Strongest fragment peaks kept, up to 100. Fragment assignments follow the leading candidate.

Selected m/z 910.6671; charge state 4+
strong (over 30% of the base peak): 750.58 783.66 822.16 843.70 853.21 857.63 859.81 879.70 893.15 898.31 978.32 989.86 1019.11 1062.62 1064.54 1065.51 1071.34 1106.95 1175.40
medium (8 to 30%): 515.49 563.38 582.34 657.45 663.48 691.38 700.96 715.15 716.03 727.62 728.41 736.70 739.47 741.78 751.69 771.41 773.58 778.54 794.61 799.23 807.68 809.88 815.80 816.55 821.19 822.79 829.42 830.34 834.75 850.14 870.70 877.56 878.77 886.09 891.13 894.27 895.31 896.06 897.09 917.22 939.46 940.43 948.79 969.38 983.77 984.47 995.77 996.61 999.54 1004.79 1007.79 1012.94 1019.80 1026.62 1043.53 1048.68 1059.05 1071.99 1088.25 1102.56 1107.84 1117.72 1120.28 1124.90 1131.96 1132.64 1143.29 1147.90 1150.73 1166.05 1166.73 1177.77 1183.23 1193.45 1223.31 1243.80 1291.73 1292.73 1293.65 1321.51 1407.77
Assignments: y5 (563.38) | y6 (691.38) | y10 (1064.54) | y11 (1177.77) | y12 (1292.73) | y13 (1407.77) | y18²⁺ (978.32) | y19²⁺ (1071.34) | y20²⁺ (1106.95) | y21²⁺ (1175.40) | y27³⁺ (1019.11) | b6 (657.45) | b7 (771.41) | b11 (1291.73) | b13²⁺ (750.58) | b14²⁺ (843.70) | b16²⁺ (948.79) | b18²⁺ (1048.68) | b21³⁺ (822.16) | b22³⁺ (859.81) | b20³⁺ or y21³⁺ (783.66) | y10 13C (1065.51) | y12 13C (1293.65)
Plausible peptides:
  VDSFHANTQYQHAWPLLSHDDLGNSDQSNNTK [0.99]
Molecular formula: C156H227N47O55
Calculated mass: 3638.6411 Da
Precursor mass error: -0.5 ppm
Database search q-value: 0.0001
Source protein: Uncharacterized protein (Tb11.02.3180, Q385L8)
Location: 53-84
Precursor neutral mass: 3638.639 Da
Order not shown by the fragments: V1-H5, T8-Q11, P15-L16, L17-S18, G23-D26, S28-K32

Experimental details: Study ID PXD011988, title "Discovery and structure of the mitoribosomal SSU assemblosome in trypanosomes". This sample is of Trypanosoma brucei brucei TREU927 origin. Recorded for this sample: strain: TREU927; material: affinity-purified mitoribosomal small subunit assembly intermediate. The sample was digested using trypsin. Mass spectrometer: LTQ Orbitrap Elite. Expect fragment mass errors of up to 0.5 m/z.